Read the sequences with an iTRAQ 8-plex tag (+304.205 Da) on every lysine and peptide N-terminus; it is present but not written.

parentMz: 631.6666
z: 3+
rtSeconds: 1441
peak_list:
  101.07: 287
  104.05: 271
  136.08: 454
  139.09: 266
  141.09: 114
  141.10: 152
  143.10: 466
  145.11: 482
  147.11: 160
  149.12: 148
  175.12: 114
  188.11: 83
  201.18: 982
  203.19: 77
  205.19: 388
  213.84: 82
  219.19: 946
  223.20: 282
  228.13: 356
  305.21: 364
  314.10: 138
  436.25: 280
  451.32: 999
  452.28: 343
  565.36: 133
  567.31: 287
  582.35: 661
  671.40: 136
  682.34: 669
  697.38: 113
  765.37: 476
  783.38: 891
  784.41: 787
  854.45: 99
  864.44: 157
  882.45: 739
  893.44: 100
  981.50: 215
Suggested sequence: FDDTVVQSDMK
Match confidence: very high, 99%
Formula: C68[13C]14H133N19[15N]2O27S | Calculated mass: 1891.9811 Da | Bond coverage: 10 of 10 | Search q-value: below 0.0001 | Order taken from the database: none
Peak labels: 451.32 -> y1, 582.35 -> y2, 697.38 -> y3, 784.41 -> y4, 452.28 -> b1, 567.31 -> b2, 682.34 -> b3, 783.38 -> b4, 882.45 -> b5, 981.50 -> b6, 765.37 -> b4-H2O, 864.44 -> b5-H2O, 854.45 -> a5, 228.13 -> internal VQ, 101.07 -> imm. Q, 104.05 -> imm. M, 305.21 -> tag ion

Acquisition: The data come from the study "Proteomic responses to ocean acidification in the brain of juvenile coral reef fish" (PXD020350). Material from Acanthochromis polyacanthus was analysed. Sample conditions: material: whole brain; time: juvenile, 5 weeks old; extract: protein, tryptic peptides, SCX fractionated; mixed channels: control and elevated CO2 (short-term, long-term, inter-generational) for sensitive and tolerant parental phenotypes. The sample was digested using trypsin. What were the spectra measured on? Q Exactive HF.